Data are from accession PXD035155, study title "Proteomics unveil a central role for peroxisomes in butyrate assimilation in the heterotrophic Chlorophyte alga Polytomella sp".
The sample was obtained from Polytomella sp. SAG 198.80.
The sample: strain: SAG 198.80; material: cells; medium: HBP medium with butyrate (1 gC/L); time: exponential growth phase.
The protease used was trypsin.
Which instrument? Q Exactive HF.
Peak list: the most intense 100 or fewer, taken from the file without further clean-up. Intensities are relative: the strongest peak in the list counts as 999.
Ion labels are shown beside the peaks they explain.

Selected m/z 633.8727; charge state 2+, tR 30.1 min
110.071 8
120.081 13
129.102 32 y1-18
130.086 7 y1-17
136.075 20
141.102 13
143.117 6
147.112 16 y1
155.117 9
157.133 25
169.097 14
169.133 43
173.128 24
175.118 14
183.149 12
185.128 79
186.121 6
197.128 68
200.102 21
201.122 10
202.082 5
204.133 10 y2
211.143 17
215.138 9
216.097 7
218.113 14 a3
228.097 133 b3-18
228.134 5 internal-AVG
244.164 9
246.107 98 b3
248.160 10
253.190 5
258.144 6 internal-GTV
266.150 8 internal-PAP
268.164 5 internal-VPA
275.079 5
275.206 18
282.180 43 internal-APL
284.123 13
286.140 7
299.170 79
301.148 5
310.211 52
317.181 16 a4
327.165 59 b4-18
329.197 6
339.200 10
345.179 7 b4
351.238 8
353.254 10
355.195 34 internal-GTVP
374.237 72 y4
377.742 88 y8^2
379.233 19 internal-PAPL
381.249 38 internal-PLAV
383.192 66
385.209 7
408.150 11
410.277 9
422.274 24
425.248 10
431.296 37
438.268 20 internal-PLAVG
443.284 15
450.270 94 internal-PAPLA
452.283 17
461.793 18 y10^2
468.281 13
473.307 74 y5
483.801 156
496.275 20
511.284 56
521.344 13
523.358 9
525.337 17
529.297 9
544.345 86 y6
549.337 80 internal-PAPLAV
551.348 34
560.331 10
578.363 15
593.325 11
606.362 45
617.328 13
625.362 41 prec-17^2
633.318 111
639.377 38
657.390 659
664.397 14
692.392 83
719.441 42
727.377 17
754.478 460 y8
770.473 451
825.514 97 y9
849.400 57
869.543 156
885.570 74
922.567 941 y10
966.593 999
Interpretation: SGTVPAPLAVGLGK (0.99)
Formula: C57H99N15O17 | Monoisotopic mass: 1265.7343 Da | Cleavages seen: 9 of 13 | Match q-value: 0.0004 | From protein: cysteine desulfurase (PPAR00522_LOCUS11277, A0A6U0VN47) | Residues: 294-307 | Neutral mass: 1265.731 Da | Residues whose order the peaks leave open: S1-T3, P7-L8, G11-L12